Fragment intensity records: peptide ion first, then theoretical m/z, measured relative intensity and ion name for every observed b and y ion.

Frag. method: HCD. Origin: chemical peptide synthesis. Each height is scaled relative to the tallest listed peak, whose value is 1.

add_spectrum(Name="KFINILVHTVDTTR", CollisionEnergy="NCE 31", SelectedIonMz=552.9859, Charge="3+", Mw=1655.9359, ms2=[(175.12, 0.12, "y(1)"), (276.17, 0.15, "y(2)"), (276.17, 0.15, "b(2)"), (377.21, 0.41, "y(3)"), (389.25, 0.06, "b(3)"), (415.21, 0.53, "y(7) 2+"), (464.75, 0.10, "y(8) 2+"), (483.30, 0.14, "b(8) 2+"), (492.24, 0.25, "y(4)"), (503.30, 0.02, "b(4)"), (521.29, 0.14, "y(9) 2+"), (533.82, 0.10, "b(9) 2+"), (577.83, 0.13, "y(10) 2+"), (591.31, 0.54, "y(5)"), (616.38, 0.27, "b(5)"), (634.85, 0.23, "y(11) 2+"), (691.39, 0.49, "y(12) 2+"), (691.40, 0.49, "b(12) 2+"), (692.36, 1.00, "y(6)"), (729.47, 0.19, "b(6)"), (764.93, 0.49, "y(13) 2+"), (828.53, 0.33, "b(7)"), (829.42, 0.81, "y(7)"), (928.48, 0.48, "y(8)"), (965.59, 0.02, "b(8)"), (1041.57, 0.27, "y(9)"), (1154.65, 0.06, "y(10)"), (1268.70, 0.06, "y(11)")])

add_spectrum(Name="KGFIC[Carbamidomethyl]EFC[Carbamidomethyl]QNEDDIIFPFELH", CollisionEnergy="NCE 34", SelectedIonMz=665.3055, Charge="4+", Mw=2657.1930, ms2=[(156.08, 1.00, "y(1)"), (269.16, 0.19, "y(2)"), (321.67, 0.22, "y(5) 2+"), (395.20, 0.06, "y(6) 2+"), (398.20, 0.08, "y(3)"), (446.28, 0.10, "b(4)"), (545.27, 0.12, "y(4)"), (606.31, 0.06, "b(5)"), (642.32, 0.32, "y(5)"), (707.30, 0.03, "b(11) 2+"), (735.35, 0.10, "b(6)"), (789.39, 0.13, "y(6)"), (882.42, 0.12, "b(7)"), (902.48, 0.06, "y(7)"), (1015.56, 0.07, "y(8)"), (1042.45, 0.05, "b(8)"), (1170.51, 0.04, "b(9)")])

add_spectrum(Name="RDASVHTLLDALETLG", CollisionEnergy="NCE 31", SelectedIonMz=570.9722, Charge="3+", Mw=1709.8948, ms2=[(189.12, 0.13, "y(2)"), (384.19, 0.06, "b(7) 2+"), (440.74, 0.04, "b(8) 2+"), (497.28, 0.09, "b(9) 2+"), (529.27, 0.03, "b(5)"), (554.79, 0.41, "b(10) 2+"), (590.31, 1.00, "b(11) 2+"), (646.85, 0.39, "b(12) 2+"), (666.33, 0.05, "b(6)"), (711.37, 0.40, "b(13) 2+"), (761.90, 0.12, "b(14) 2+"), (880.46, 0.04, "b(8)")])

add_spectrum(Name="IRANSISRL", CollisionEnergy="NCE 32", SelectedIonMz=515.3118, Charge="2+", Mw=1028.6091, ms2=[(132.10, 0.01, "y(1)"), (270.19, 0.02, "b(2)"), (288.20, 0.01, "y(2)"), (341.23, 0.01, "b(3)"), (375.24, 0.01, "y(3)"), (449.76, 0.07, "b(8) 2+"), (455.27, 0.01, "b(4)"), (458.77, 1.00, "y(8) 2+"), (488.32, 0.01, "y(4)"), (542.30, 0.03, "b(5)"), (575.35, 0.02, "y(5)"), (655.39, 0.05, "b(6)"), (689.39, 0.02, "y(6)"), (742.42, 0.03, "b(7)"), (760.43, 0.12, "y(7)")])

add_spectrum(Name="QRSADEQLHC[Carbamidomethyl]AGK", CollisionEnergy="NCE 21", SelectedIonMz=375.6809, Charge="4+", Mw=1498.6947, ms2=[(143.09, 0.05, "b(2) 2+"), (147.11, 0.13, "y(1)"), (186.60, 0.07, "b(3) 2+"), (204.13, 0.14, "y(2)"), (218.10, 0.06, "y(4) 2+"), (222.12, 0.05, "b(4) 2+"), (275.17, 0.07, "y(3)"), (279.64, 0.13, "b(5) 2+"), (285.17, 0.05, "b(2)"), (286.63, 0.46, "y(5) 2+"), (343.18, 1.00, "y(6) 2+"), (353.16, 0.11, "y(9) 3+"), (372.20, 0.16, "b(3)"), (407.21, 0.20, "y(7) 2+"), (435.20, 0.44, "y(4)"), (443.24, 0.19, "b(4)"), (457.89, 0.35, "y(12) 3+"), (471.73, 0.52, "y(8) 2+"), (529.24, 0.89, "y(9) 2+"), (558.26, 0.15, "b(5)"), (572.26, 0.61, "y(5)"), (608.27, 0.11, "y(11) 2+"), (685.35, 0.24, "y(6)"), (687.31, 0.16, "b(6)")])

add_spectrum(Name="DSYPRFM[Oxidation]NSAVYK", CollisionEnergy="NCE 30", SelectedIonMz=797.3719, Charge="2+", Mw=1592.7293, ms2=[(147.11, 0.52, "y(1)"), (203.07, 0.03, "b(2)"), (310.18, 1.00, "y(2)"), (366.13, 0.02, "b(3)"), (409.24, 0.15, "y(3)"), (480.28, 0.04, "y(4)"), (514.22, 0.02, "b(8) 2+"), (557.73, 0.13, "b(9) 2+"), (567.31, 0.02, "y(5)"), (593.25, 0.08, "b(10) 2+"), (614.81, 0.08, "y(10) 2+"), (619.28, 0.03, "b(5)"), (642.79, 0.02, "b(11) 2+"), (681.36, 0.03, "y(6)"), (696.34, 0.03, "y(11) 2+"), (739.86, 0.32, "y(12) 2+"), (766.35, 0.03, "b(6)"), (913.39, 0.03, "b(7)"), (1027.43, 0.02, "b(8)"), (1114.46, 0.04, "b(9)"), (1185.50, 0.24, "b(10)"), (1228.61, 0.02, "y(10)"), (1284.57, 0.31, "b(11)"), (1447.63, 0.04, "b(12)")])

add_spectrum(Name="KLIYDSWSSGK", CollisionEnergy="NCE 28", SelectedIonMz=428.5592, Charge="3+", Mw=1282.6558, ms2=[(147.11, 0.16, "y(1)"), (189.60, 0.04, "y(4) 2+"), (204.13, 0.21, "y(2)"), (242.19, 0.06, "b(2)"), (282.64, 0.04, "y(5) 2+"), (291.17, 0.26, "y(3)"), (326.16, 0.02, "y(6) 2+"), (355.27, 0.23, "b(3)"), (378.20, 1.00, "y(4)"), (518.33, 0.11, "b(4)"), (564.28, 0.24, "y(5)"), (569.28, 0.01, "b(10) 2+"), (633.36, 0.22, "b(5)"), (651.31, 0.12, "y(6)"), (720.39, 0.17, "b(6)"), (766.34, 0.04, "y(7)"), (906.47, 0.01, "b(7)")])

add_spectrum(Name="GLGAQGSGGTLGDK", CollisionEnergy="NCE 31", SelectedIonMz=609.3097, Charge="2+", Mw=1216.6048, ms2=[(147.11, 0.07, "y(1)"), (171.11, 0.18, "b(2)"), (228.13, 0.39, "b(3)"), (262.14, 0.03, "y(2)"), (299.17, 0.18, "b(4)"), (319.16, 0.16, "y(3)"), (367.69, 0.01, "y(8) 2+"), (427.23, 0.06, "b(5)"), (432.25, 0.08, "y(4)"), (460.23, 0.13, "y(10) 2+"), (484.25, 0.02, "b(6)"), (495.75, 0.03, "y(11) 2+"), (524.26, 0.03, "y(12) 2+"), (533.29, 0.04, "y(5)"), (571.28, 0.02, "b(7)"), (580.80, 0.02, "y(13) 2+"), (590.31, 0.06, "y(6)"), (647.34, 0.20, "y(7)"), (734.37, 0.21, "y(8)"), (791.39, 1.00, "y(9)"), (919.45, 0.29, "y(10)"), (990.49, 0.08, "y(11)"), (1047.51, 0.28, "y(12)")])

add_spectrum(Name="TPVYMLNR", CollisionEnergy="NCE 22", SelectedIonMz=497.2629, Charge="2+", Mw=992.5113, ms2=[(175.12, 0.04, "y(1)"), (199.11, 0.26, "b(2)"), (289.16, 0.04, "y(2)"), (298.18, 0.28, "b(3)"), (398.21, 0.15, "y(6) 2+"), (402.25, 0.12, "y(3)"), (446.74, 1.00, "y(7) 2+"), (461.24, 0.12, "b(4)"), (533.29, 0.39, "y(4)"), (592.28, 0.05, "b(5)"), (696.35, 0.77, "y(5)"), (705.36, 0.01, "b(6)"), (795.42, 0.49, "y(6)"), (819.41, 0.01, "b(7)"), (892.47, 0.06, "y(7)")])

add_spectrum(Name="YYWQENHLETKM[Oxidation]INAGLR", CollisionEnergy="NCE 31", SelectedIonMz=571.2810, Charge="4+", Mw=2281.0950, ms2=[(175.12, 0.57, "y(1)"), (327.13, 0.50, "b(2)"), (345.22, 0.33, "y(3)"), (416.26, 0.60, "y(4)"), (459.76, 0.09, "y(8) 2+"), (504.94, 0.08, "y(13) 3+"), (510.29, 0.30, "y(9) 2+"), (530.30, 1.00, "y(5)"), (574.81, 0.09, "y(10) 2+"), (643.39, 0.82, "y(6)"), (652.66, 0.79, "y(16) 3+"), (699.88, 0.25, "y(12) 2+"), (707.02, 0.26, "y(17) 3+"), (756.90, 0.28, "y(13) 2+"), (790.42, 0.53, "y(7)"), (821.42, 0.58, "y(14) 2+"), (885.45, 0.33, "y(15) 2+")])